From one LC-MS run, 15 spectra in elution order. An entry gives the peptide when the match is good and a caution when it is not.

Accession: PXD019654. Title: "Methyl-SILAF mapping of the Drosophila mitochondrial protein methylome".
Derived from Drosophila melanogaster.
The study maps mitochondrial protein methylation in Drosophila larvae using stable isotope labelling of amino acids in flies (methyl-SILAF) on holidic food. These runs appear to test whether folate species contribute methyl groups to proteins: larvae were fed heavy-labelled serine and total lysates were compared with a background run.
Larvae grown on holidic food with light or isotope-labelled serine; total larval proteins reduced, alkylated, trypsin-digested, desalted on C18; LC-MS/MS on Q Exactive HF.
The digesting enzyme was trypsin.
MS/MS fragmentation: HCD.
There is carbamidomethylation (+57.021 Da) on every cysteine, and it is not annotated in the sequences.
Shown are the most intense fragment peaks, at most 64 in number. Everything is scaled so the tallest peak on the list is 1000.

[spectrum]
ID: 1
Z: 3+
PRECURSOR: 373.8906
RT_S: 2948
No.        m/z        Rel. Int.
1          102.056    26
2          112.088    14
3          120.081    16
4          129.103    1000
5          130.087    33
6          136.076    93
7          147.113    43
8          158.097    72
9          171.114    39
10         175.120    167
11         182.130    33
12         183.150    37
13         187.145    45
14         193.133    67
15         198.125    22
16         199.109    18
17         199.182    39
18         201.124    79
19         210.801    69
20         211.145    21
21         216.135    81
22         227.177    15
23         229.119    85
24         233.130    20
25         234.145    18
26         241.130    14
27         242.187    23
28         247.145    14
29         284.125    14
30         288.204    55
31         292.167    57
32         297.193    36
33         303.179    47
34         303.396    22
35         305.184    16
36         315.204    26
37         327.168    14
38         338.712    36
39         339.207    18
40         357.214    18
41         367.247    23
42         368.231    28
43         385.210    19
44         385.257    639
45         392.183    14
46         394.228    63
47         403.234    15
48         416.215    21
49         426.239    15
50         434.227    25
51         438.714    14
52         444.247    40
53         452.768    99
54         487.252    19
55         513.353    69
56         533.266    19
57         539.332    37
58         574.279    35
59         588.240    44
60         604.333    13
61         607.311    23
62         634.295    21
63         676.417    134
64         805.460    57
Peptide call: SKVEYKPIR
Assignment confidence: 99%
Alternatives: nothing close
Formula: C51H86N14O14; Taxon: Drosophila melanogaster
Annotation:
| m/z | ion |
|---|---|
| 175.12 | y_1 |
| 288.20 | y_2 |
| 385.26 | y_3 |
| 193.13 | y_3^2 |
| 513.35 | y_4 |
| 676.42 | y_5 |
| 338.71 | y_5^2 |
| 805.46 | y_6 |
| 403.23 | y_6^2 |
| 452.77 | y_7^2 |
| 216.14 | b_2 |
| 315.20 | b_3 |
| 444.25 | b_4 |
| 607.31 | b_5 |
| 367.25 | y_3-H2O |
| 368.23 | y_3-NH3 |
| 394.23 | y_6-H2O^2 |
| 198.13 | b_2-H2O |
| 199.11 | b_2-NH3 |
| 297.19 | b_3-H2O |
| 426.24 | b_4-H2O |
| 183.15 | int(PI-CO) |
| 201.12 | int(VE-CO) |
| 211.15 | int(PI) |
| 229.12 | int(VE) |
| 292.17 | int(YK) |
| 339.21 | int(KVE-H2O) |
| 357.21 | int(KVE) |
| 392.18 | int(VEY) |
| 102.06 | Imm-E |
| 112.09 | Imm-R-NH3 |
| 136.08 | Imm-Y |

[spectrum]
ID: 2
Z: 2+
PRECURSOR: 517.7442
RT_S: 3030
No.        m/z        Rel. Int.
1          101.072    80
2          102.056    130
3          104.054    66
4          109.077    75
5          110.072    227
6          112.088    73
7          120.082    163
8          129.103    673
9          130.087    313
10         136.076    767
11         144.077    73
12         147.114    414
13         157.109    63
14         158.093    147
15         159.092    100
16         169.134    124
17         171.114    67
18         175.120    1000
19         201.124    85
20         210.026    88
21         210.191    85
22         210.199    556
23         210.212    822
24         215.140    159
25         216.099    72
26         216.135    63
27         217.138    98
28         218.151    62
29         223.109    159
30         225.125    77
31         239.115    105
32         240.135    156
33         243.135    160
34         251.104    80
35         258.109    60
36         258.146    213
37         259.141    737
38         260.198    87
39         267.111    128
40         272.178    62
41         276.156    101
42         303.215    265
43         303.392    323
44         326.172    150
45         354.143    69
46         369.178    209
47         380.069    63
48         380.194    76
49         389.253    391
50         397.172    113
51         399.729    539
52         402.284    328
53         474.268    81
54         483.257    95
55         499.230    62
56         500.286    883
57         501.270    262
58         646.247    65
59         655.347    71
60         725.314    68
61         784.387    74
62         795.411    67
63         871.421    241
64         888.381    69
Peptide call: YSEHELEK
Assignment confidence: 99%
Alternatives: nothing close
Formula: C45H67N11O17; Taxon: Drosophila melanogaster
Annotation:
| m/z | ion |
|---|---|
| 147.11 | y_1 |
| 276.16 | y_2 |
| 655.35 | y_5 |
| 784.39 | y_6 |
| 871.42 | y_7 |
| 251.10 | b_2 |
| 646.25 | b_5 |
| 888.38 | b_7 |
| 129.10 | y_1-H2O |
| 130.09 | y_1-NH3 |
| 258.15 | y_2-H2O |
| 223.11 | a_2 |
| 354.14 | int(SEH) |
| 380.19 | int(HEL) |
| 102.06 | Imm-E |
| 110.07 | Imm-H |
| 136.08 | Imm-Y |

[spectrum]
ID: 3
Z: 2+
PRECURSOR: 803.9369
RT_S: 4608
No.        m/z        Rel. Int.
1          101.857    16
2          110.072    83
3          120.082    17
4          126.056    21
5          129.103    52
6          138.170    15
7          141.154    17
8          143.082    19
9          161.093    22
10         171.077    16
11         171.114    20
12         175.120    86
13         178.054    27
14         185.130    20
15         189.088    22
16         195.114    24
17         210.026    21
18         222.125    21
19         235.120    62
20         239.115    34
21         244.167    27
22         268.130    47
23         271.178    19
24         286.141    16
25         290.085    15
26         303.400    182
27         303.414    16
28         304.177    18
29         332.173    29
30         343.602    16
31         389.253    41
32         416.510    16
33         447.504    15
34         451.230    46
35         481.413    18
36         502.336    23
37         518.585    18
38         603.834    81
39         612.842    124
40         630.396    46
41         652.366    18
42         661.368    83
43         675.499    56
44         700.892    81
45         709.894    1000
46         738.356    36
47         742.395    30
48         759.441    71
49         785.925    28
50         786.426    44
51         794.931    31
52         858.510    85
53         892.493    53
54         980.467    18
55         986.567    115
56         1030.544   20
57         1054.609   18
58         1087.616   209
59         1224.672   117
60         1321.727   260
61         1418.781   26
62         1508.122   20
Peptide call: STPPHTQVEQITLR
Assignment confidence: 99%
Alternatives: nothing close
Formula: C69H115N21O23
Annotation:
| m/z | ion |
|---|---|
| 175.12 | y_1 |
| 389.25 | y_3 |
| 502.34 | y_4 |
| 630.40 | y_5 |
| 759.44 | y_6 |
| 858.51 | y_7 |
| 986.57 | y_8 |
| 1087.62 | y_9 |
| 1224.67 | y_10 |
| 612.84 | y_10^2 |
| 1321.73 | y_11 |
| 661.37 | y_11^2 |
| 1418.78 | y_12 |
| 709.89 | y_12^2 |
| 189.09 | b_2 |
| 286.14 | b_3 |
| 271.18 | y_2-NH3 |
| 603.83 | y_10-H2O^2 |
| 652.37 | y_11-H2O^2 |
| 700.89 | y_12-H2O^2 |
| 171.08 | b_2-H2O |
| 268.13 | b_3-H2O |
| 161.09 | a_2 |
| 794.93 | parent-H2O^2 |
| 195.11 | int(PP) |
| 235.12 | int(PH) |
| 239.12 | int(HT) |
| 332.17 | int(PPH) |
| 110.07 | Imm-H |

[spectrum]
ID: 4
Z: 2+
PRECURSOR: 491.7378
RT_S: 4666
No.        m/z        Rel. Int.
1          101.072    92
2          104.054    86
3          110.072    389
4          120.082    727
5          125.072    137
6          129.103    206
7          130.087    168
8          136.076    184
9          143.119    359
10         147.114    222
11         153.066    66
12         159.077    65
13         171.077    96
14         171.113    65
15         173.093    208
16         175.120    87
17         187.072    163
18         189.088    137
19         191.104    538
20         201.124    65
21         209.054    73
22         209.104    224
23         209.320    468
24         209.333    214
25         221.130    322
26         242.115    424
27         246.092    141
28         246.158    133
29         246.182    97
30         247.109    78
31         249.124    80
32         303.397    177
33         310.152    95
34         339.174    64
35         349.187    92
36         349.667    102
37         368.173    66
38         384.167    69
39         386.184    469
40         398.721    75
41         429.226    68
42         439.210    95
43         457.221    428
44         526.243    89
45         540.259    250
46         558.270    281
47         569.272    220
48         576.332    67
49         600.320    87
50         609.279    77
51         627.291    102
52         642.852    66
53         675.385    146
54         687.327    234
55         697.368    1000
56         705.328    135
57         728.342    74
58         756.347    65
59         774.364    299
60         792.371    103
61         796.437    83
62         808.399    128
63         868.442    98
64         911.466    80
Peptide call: TFHATFSTA
Assignment confidence: 99%
Alternatives: nothing close
Formula: C45H63N11O14; Taxon: Drosophila melanogaster
Annotation:
| m/z | ion |
|---|---|
| 191.10 | y_2 |
| 249.12 | b_2 |
| 386.18 | b_3 |
| 457.22 | b_4 |
| 558.27 | b_5 |
| 792.37 | b_7 |
| 173.09 | y_2-H2O |
| 368.17 | b_3-H2O |
| 439.21 | b_4-H2O |
| 540.26 | b_5-H2O |
| 687.33 | b_6-H2O |
| 774.36 | b_7-H2O |
| 221.13 | a_2 |
| 429.23 | a_4 |
| 310.15 | int(HAT) |
| 110.07 | Imm-H |
| 120.08 | Imm-F |

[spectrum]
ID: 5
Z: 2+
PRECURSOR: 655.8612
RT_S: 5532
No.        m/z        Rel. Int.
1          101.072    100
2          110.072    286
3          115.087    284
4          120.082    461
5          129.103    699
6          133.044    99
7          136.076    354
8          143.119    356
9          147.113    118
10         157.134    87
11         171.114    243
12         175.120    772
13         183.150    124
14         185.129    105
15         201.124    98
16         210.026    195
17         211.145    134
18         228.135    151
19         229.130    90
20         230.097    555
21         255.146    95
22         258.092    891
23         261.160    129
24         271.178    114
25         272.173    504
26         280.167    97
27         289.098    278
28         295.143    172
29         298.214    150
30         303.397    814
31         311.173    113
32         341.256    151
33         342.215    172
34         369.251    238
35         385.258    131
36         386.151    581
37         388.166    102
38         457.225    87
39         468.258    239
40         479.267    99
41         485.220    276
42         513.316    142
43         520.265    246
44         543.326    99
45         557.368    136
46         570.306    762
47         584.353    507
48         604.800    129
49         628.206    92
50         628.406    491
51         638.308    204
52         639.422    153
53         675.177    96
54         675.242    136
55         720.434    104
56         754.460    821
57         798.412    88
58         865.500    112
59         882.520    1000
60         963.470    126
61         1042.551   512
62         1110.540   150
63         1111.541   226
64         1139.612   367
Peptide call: GLPCQVAAQIPR as its M+1 isotope
Assignment confidence: 99%
Alternatives: nothing close
Formula: C56H96N18O16S
Annotation:
| m/z | ion |
|---|---|
| 175.12 | y_1 |
| 272.17 | y_2 |
| 385.26 | y_3 |
| 513.32 | y_4 |
| 584.35 | y_5 |
| 754.46 | y_7 |
| 882.52 | y_8 |
| 1042.55 | y_9 |
| 1139.61 | y_10 |
| 570.31 | y_10^2 |
| 171.11 | b_2 |
| 255.15 | y_2-NH3 |
| 865.50 | y_8-NH3 |
| 143.12 | a_2 |
| 386.15 | int(PCQ) |
| 388.17 | int(CQV) |
| 485.22 | int(PCQV) |
| 101.07 | Imm-Q |
| 133.04 | Imm-C(cam) |

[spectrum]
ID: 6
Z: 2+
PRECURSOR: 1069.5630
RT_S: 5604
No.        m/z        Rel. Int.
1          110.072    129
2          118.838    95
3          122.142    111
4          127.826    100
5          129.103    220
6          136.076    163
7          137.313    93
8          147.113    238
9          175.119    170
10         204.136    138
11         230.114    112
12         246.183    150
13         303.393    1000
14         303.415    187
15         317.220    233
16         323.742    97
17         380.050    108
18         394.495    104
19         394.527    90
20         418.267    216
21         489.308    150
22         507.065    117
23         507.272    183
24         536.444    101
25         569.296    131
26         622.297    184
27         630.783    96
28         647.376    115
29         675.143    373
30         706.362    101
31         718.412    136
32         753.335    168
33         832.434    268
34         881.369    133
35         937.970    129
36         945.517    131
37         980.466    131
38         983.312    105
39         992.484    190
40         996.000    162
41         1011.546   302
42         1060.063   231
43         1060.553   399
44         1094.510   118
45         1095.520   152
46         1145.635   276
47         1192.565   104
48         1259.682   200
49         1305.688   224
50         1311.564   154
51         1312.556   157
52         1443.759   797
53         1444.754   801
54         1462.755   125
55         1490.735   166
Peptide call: DKFGRLDLTVNCAGTATAVK as its M+1 isotope
Assignment confidence: 99%
Alternatives: nothing close
Formula: C91H153N27O30S; Taxon: Drosophila melanogaster
Annotation:
| m/z | ion |
|---|---|
| 147.11 | y_1 |
| 246.18 | y_2 |
| 317.22 | y_3 |
| 418.27 | y_4 |
| 489.31 | y_5 |
| 647.38 | y_7 |
| 718.41 | y_8 |
| 992.48 | y_10 |
| 1305.69 | y_13 |
| 1011.55 | y_19^2 |
| 832.43 | b_7 |
| 945.52 | b_8 |
| 1145.64 | b_10 |
| 1259.68 | b_11 |
| 1490.74 | b_13 |
| 996.00 | b_19^2 |
| 129.10 | y_1-H2O |
| 937.97 | b_18-NH3^2 |
| 1462.76 | a_13 |
| 1060.06 | parent-H2O^2 |
| 1060.55 | parent-NH3^2 |
| 230.11 | int(AGT) |

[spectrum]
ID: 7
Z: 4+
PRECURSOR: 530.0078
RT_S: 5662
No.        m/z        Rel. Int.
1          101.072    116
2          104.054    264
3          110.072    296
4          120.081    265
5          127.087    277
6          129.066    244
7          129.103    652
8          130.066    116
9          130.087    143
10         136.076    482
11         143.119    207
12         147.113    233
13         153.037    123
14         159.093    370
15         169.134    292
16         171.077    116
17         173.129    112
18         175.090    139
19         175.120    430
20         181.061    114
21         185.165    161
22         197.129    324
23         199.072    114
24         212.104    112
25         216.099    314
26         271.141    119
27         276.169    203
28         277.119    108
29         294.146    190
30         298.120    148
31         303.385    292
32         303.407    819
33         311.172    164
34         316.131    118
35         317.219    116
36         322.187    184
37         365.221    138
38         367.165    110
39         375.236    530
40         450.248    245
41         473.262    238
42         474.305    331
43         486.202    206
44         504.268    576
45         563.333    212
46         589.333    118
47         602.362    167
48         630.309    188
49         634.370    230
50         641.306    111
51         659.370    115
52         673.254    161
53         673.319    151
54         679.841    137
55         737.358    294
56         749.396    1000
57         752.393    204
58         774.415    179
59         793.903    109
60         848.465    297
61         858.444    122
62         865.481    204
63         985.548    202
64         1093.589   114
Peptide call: TNEWIDVHDPATNQVVTR + a sodium ion in place of a proton (+21.982 Da) (site open)
Assignment confidence: 90%
Alternatives: nothing close
Annotation:
| m/z | ion |
|---|---|
| 175.12 | y_1 |
| 276.17 | y_2 |
| 375.24 | y_3 |
| 474.31 | y_4 |
| 602.36 | y_5 |
| 985.55 | y_9 |
| 630.31 | y_11^2 |
| 679.84 | y_12^2 |
| 737.36 | y_13^2 |
| 793.90 | y_14^2 |
| 216.10 | b_2 |
| 199.07 | b_2-NH3 |
| 101.07 | Imm-Q |
| 110.07 | Imm-H |
| 159.09 | Imm-W |

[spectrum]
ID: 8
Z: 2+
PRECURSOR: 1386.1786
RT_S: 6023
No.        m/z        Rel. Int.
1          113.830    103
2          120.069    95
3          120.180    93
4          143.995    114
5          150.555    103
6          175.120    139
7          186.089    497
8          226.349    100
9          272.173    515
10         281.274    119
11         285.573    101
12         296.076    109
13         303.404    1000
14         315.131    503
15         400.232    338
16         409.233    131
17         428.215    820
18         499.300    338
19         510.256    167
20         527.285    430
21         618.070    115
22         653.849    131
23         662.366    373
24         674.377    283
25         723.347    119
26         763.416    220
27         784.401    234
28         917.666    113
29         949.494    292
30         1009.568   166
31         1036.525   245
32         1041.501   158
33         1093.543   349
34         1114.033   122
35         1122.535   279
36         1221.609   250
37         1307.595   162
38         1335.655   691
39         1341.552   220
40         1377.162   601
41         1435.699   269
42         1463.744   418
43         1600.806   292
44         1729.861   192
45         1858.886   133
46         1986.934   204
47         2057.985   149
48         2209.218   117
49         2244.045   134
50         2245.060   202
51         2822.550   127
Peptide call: NAELVWAQEEHKNQGSWTYVQPR as its M+1 isotope
Assignment confidence: 99%
Alternatives: nothing close
Formula: C123H180N36O38; Taxon: Drosophila melanogaster
Annotation:
| m/z | ion |
|---|---|
| 175.12 | y_1 |
| 272.17 | y_2 |
| 400.23 | y_3 |
| 499.30 | y_4 |
| 662.37 | y_5 |
| 763.42 | y_6 |
| 949.49 | y_7 |
| 1036.53 | y_8 |
| 1093.54 | y_9 |
| 1221.61 | y_10 |
| 1335.66 | y_11 |
| 1463.74 | y_12 |
| 1600.81 | y_13 |
| 1729.86 | y_14 |
| 1858.89 | y_15 |
| 1986.93 | y_16 |
| 2057.99 | y_17 |
| 2244.05 | y_18 |
| 1122.54 | y_18^2 |
| 186.09 | b_2 |
| 315.13 | b_3 |
| 428.22 | b_4 |
| 527.29 | b_5 |
| 784.40 | b_7 |
| 1041.50 | b_9 |
| 1307.60 | b_11 |
| 1435.70 | b_12 |
| 1114.03 | y_18-NH3^2 |
| 510.26 | b_5-NH3 |
| 1377.16 | parent-NH3^2 |
| 2245.06 | y_18 isotope |

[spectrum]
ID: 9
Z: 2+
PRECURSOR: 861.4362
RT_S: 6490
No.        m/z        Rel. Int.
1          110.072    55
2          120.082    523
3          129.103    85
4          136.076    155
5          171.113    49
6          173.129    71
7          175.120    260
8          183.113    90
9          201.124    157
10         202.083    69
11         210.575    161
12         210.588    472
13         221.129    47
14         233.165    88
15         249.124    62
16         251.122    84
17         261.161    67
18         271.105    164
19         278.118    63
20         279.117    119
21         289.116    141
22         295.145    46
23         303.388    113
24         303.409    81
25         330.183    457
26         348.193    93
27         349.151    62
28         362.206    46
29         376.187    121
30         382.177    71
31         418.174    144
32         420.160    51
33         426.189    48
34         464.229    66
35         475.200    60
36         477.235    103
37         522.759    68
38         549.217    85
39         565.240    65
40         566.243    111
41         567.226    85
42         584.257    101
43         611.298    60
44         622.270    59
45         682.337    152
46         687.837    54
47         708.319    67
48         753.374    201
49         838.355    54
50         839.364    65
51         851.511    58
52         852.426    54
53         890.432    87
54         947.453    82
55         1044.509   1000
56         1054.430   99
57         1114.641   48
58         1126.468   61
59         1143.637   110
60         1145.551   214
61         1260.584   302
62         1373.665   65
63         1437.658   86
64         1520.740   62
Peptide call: VTFLDTPGHAAFSAMR as its M+1 isotope
Assignment confidence: 99%
Alternatives: nothing close
Formula: C77H117N21O22S; Taxon: Drosophila melanogaster
Annotation:
| m/z | ion |
|---|---|
| 175.12 | y_1 |
| 464.23 | y_4 |
| 611.30 | y_5 |
| 682.34 | y_6 |
| 753.37 | y_7 |
| 890.43 | y_8 |
| 947.45 | y_9 |
| 1044.51 | y_10 |
| 522.76 | y_10^2 |
| 1145.55 | y_11 |
| 1260.58 | y_12 |
| 1373.67 | y_13 |
| 1520.74 | y_14 |
| 201.12 | b_2 |
| 348.19 | b_3 |
| 183.11 | b_2-H2O |
| 330.18 | b_3-H2O |
| 173.13 | a_2 |
| 852.43 | parent-NH3^2 |
| 221.13 | int(TF-CO) |
| 233.17 | int(FL-CO) |
| 249.12 | int(TF) |
| 261.16 | int(FL) |
| 362.21 | int(TFL) |
| 376.19 | int(FLD) |
| 477.24 | int(TFLD) |
| 110.07 | Imm-H |
| 120.08 | Imm-F |

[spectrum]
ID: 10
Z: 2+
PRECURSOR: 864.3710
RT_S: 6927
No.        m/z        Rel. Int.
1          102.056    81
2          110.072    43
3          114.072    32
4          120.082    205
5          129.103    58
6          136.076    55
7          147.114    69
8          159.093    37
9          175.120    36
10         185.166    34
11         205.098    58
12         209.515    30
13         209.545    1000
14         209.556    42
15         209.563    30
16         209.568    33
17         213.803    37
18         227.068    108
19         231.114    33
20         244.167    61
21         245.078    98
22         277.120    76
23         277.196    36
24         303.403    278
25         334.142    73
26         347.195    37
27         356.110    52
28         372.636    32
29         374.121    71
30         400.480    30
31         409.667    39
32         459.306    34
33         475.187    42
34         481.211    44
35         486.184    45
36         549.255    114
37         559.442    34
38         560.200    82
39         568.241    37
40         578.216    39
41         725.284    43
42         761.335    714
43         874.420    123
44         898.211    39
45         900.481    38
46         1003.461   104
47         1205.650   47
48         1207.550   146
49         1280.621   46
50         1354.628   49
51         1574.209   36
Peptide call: EDEFGFEIPDSDAEK
Assignment confidence: 99%
Alternatives: nothing close
Formula: C75H106N16O31
Annotation:
| m/z | ion |
|---|---|
| 147.11 | y_1 |
| 347.20 | y_3 |
| 549.26 | y_5 |
| 761.34 | y_7 |
| 874.42 | y_8 |
| 1003.46 | y_9 |
| 1207.55 | y_11 |
| 1354.63 | y_12 |
| 245.08 | b_2 |
| 374.12 | b_3 |
| 578.22 | b_5 |
| 725.28 | b_6 |
| 129.10 | y_1-H2O |
| 227.07 | b_2-H2O |
| 356.11 | b_3-H2O |
| 560.20 | b_5-H2O |
| 102.06 | a_1 |
| 205.10 | int(FG) |
| 277.12 | int(EF) |
| 334.14 | int(EFG) |
| 481.21 | int(EFGF) |
| 486.18 | int(PDSDA) |
| 120.08 | Imm-F |

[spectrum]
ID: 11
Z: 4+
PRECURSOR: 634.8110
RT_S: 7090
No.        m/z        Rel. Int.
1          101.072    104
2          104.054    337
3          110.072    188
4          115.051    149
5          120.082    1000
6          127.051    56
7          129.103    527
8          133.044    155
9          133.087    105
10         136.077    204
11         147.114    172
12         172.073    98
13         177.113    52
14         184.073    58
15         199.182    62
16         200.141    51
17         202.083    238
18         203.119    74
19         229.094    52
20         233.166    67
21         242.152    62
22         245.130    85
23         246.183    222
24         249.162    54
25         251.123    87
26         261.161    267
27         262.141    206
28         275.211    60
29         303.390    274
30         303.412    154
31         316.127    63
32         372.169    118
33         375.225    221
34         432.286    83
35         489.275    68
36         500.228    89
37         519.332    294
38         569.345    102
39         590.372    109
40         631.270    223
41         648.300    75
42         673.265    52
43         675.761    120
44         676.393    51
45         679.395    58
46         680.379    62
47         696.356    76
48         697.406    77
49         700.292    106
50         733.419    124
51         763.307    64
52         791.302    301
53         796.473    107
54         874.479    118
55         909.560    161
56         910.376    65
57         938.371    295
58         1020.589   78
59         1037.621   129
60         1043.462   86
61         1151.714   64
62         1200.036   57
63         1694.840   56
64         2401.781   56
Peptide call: AYHAGMCFMNSNLQLVQHSVKV as its M+2 isotope
Assignment confidence: 98%
Alternatives: nothing close
Formula: C110H172N32O31S3; Taxon: Drosophila melanogaster
Annotation:
| m/z | ion |
|---|---|
| 246.18 | y_2 |
| 432.29 | y_4 |
| 569.35 | y_5 |
| 697.41 | y_6 |
| 796.47 | y_7 |
| 909.56 | y_8 |
| 1037.62 | y_9 |
| 676.39 | y_12^2 |
| 733.42 | y_13^2 |
| 489.28 | y_13^3 |
| 372.17 | b_3 |
| 500.23 | b_5 |
| 631.27 | b_6 |
| 791.30 | b_7 |
| 938.37 | b_8 |
| 679.40 | y_6-H2O |
| 680.38 | y_6-NH3 |
| 1020.59 | y_9-NH3 |
| 1043.46 | b_18-NH3^2 |
| 763.31 | a_7 |
| 910.38 | a_8 |
| 184.07 | int(NS-H2O) |
| 202.08 | int(NS) |
| 242.15 | int(LQ) |
| 316.13 | int(NSN) |
| 101.07 | Imm-Q |
| 104.05 | Imm-M |
| 110.07 | Imm-H |
| 120.08 | Imm-F |
| 133.04 | Imm-C(cam) |
| 136.08 | Imm-Y |

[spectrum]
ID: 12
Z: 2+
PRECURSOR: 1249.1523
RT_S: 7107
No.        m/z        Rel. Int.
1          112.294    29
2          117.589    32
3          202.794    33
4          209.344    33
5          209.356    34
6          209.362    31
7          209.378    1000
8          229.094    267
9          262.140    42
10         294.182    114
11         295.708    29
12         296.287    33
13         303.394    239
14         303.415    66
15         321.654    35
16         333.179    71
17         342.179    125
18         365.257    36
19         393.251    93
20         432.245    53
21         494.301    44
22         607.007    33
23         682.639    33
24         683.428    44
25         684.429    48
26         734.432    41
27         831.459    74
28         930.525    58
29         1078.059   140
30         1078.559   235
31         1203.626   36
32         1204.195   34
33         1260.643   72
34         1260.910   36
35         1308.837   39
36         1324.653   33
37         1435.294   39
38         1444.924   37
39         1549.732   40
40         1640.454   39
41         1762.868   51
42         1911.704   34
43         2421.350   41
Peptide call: NNLPPVVTLCQGGTDVGQTLVADK as its M+1 isotope
Assignment confidence: 90%
Alternatives: nothing close
Formula: C106H178N30O37S; Taxon: Drosophila melanogaster
Annotation:
| m/z | ion |
|---|---|
| 262.14 | y_2 |
| 333.18 | y_3 |
| 432.25 | y_4 |
| 831.46 | y_8 |
| 930.53 | y_9 |
| 1203.63 | y_12 |
| 1260.64 | y_13 |
| 1762.87 | y_17 |
| 1078.06 | y_21^2 |
| 229.09 | b_2 |
| 342.18 | b_3 |
| 734.43 | b_7 |
| 1549.73 | b_15-NH3 |
| 294.18 | int(PPV) |
| 393.25 | int(PPVV) |
| 494.30 | int(PPVVT) |
| 1078.56 | y_21^2 isotope |

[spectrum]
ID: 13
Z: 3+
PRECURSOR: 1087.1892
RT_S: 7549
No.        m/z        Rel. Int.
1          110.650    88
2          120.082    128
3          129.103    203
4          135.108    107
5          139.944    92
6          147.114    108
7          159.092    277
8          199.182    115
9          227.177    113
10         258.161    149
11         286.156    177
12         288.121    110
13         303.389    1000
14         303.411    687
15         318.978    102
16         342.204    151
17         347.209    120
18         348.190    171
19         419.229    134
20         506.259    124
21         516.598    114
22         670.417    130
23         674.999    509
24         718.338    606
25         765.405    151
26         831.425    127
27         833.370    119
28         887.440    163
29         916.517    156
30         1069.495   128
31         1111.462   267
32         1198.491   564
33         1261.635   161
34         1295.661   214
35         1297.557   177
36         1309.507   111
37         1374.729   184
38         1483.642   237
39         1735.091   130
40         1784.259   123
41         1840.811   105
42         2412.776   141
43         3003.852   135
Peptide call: FGGIAYRPVDGQITEGIWVSYDDPDSASNK as its M+2 isotope
Assignment confidence: 90%
Alternatives: nothing close
Formula: C145H213N37O49; Taxon: Drosophila melanogaster
Annotation:
| m/z | ion |
|---|---|
| 147.11 | y_1 |
| 348.19 | y_3 |
| 419.23 | y_4 |
| 506.26 | y_5 |
| 718.34 | y_7 |
| 833.37 | y_8 |
| 1111.46 | y_10 |
| 1198.49 | y_11 |
| 1297.56 | y_12 |
| 1483.64 | y_13 |
| 765.41 | b_7 |
| 1261.64 | b_12 |
| 1374.73 | b_13 |
| 831.43 | b_16^2 |
| 129.10 | y_1-H2O |
| 288.12 | int(TEG) |
| 120.08 | Imm-F |
| 159.09 | Imm-W |

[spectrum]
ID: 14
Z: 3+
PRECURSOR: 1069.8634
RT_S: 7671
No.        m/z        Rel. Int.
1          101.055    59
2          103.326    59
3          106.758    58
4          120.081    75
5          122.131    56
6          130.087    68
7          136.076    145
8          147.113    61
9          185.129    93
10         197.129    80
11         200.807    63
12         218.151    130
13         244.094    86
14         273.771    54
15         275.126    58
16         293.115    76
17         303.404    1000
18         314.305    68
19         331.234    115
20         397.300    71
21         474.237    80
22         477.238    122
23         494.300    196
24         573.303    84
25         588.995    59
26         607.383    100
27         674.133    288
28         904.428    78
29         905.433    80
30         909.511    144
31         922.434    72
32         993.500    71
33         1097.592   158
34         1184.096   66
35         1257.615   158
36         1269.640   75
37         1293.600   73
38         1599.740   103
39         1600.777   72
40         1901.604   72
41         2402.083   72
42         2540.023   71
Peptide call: AIYEVGMTGIPVYNVNNNCSTGSSALYLAK as its M+1 isotope
Assignment confidence: 85%
Alternatives: anything else, probability 15%
Formula: C140H220N36O46S2
Annotation:
| m/z | ion |
|---|---|
| 147.11 | y_1 |
| 218.15 | y_2 |
| 331.23 | y_3 |
| 494.30 | y_4 |
| 607.38 | y_5 |
| 909.51 | y_9 |
| 1097.59 | y_11 |
| 1257.62 | y_12 |
| 1599.74 | y_15 |
| 185.13 | b_2 |
| 477.24 | b_4 |
| 922.43 | b_9 |
| 130.09 | y_1-NH3 |
| 904.43 | b_9-H2O |
| 474.24 | int(PVYN) |
| 573.30 | int(PVYNV) |
| 136.08 | Imm-Y |
| 905.43 | b_9-H2O isotope |

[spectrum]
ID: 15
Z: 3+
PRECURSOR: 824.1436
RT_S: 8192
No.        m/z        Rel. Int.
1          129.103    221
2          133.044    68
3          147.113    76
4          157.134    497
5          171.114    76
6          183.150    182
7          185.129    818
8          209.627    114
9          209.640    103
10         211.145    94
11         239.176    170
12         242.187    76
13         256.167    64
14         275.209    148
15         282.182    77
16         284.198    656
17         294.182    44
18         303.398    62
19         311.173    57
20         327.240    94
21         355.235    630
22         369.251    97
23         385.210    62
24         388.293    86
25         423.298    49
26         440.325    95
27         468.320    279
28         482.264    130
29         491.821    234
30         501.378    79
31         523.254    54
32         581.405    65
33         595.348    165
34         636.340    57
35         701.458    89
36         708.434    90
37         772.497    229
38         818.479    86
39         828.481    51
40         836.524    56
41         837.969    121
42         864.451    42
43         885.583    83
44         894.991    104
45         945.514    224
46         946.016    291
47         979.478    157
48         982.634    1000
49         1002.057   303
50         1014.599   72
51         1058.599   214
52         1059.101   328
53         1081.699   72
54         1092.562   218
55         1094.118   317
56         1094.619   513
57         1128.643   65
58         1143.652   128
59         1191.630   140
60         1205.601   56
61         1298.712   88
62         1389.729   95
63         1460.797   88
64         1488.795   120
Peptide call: none found